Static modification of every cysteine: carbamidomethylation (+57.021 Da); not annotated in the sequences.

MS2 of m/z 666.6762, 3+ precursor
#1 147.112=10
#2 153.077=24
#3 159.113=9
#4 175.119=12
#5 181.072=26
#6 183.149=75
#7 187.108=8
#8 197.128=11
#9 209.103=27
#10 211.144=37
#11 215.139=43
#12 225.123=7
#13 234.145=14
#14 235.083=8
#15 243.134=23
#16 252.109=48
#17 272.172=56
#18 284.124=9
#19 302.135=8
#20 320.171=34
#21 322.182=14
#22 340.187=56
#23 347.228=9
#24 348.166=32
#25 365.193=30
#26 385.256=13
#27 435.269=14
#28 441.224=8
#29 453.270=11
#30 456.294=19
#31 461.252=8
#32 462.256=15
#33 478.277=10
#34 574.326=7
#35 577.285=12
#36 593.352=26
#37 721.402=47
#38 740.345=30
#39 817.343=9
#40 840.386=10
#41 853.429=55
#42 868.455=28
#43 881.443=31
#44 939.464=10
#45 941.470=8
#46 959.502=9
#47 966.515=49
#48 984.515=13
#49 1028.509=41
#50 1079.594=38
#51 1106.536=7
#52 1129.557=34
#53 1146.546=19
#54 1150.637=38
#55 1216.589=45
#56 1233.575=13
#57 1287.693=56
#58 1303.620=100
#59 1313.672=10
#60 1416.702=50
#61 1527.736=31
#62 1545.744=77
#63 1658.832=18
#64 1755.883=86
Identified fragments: y1+ +R (175.12) | y2+ +P (272.17) | y3+ +I (385.26) | y4+ +A (456.29) | y5+ +H (593.35) | y8+ +CGA (881.44) | y8++ (441.22) | y9+ +F (1028.51) | y10+ +T (1129.56) | y11+ +S (1216.59) | y12+ +S (1303.62) | y13+ +I (1416.70) | y14+ +E (1545.74) | y15+ +I (1658.83) | y16+ +P (1755.88) | b2+ +EL (243.13) | b3+ +P (340.19) | b4+ +I (453.27) | y14-H2O+ (1527.74) | b2-H2O+ (225.12) | a2+ (215.14) | internal-LP-CO (183.15) | internal-AH (209.10) | internal-LP (211.14)
Sequences that fit:
1. ELPIEISSTFCGAHAIPR (prob. 99%)
Modified residues: only the fixed ones
Theoretical neutral mass: 1997.0040 Da
Precursor error: +1.4 ppm
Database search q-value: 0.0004
Protein: Probable imidazolonepropionase (amdhd1, A7RX26)
Protein positions: 181-198
Protein's organism: Nematostella vectensis
Order taken from the database: E1-L2, C11-A13

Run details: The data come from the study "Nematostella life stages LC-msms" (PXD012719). The sample was obtained from Nematostella vectensis. Digestion was done with trypsin. Acquired on Q Exactive. Fragment m/z values are singly charged equivalents where a charge could be assigned, and as recorded otherwise.